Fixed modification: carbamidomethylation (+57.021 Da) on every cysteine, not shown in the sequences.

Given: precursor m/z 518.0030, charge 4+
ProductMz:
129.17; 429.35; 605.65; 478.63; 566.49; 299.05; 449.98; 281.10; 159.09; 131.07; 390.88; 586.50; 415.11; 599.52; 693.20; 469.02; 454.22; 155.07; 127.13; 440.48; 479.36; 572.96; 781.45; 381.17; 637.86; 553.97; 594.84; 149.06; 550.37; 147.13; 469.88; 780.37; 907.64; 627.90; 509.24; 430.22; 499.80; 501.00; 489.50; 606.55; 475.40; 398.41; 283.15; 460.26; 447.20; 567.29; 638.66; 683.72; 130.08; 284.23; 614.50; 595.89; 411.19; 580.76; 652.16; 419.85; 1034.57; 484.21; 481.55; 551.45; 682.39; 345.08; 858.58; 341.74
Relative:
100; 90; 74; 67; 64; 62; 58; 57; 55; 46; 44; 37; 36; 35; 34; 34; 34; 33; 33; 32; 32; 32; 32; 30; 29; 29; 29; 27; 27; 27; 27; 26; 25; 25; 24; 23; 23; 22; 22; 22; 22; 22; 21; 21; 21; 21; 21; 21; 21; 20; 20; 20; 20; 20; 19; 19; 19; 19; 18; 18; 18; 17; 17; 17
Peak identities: 147.13: y1 +K; 429.35: y4 +PGK; 780.37: y7 +PSS[Phospho]; 390.88: y7^2+; 586.50: y15^3+; 907.64: y16^2+ +G; 605.65: y16^3+; 637.86: y17^3+ +P; 159.09: b2 +TG; 411.19: y4-H2O; 682.39: y7-H3PO4; 781.45: y14-H3PO4^2+; 858.58: y16-H3PO4^2+; 131.07: a2; 652.16: b7 or y11^2+; 430.22: y4 isotope
Likeliest peptide: TGPGPEINKEEHPSS[Phospho]PGKK
Match probability: 90%
Not ruled out: TGPGPEINKEEHPS[Phospho]SPGKK 10%
Precursor mass error: +9.8 ppm
Bond coverage: 6 of 18
Protein match: Factor arrest protein 10 (FAR10, Q06001)
Protein's organism: Saccharomyces cerevisiae
Neutral mass: 2067.983 Da
Order not shown by the fragments: T1-G2, P5-H12, P13-S15, P16-K18

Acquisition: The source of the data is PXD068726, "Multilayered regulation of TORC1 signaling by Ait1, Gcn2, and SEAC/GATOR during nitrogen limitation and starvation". organism=Saccharomyces cerevisiae. The study examines how the TORC1 regulators Ait1, Gcn2 and SEAC/GATOR tune TORC1 signalling in budding yeast as cells shift from glutamine to proline medium and then to complete nitrogen starvation. Phosphoproteomics, with total protein measured from the enrichment flow-through, is compared across mutant strains and nitrogen conditions. The peptides come from proteins digested with trypsin. The mass spectrometer used for acquisition was Orbitrap Fusion Lumos. Fragment masses are of low resolution, good to about 0.5 m/z.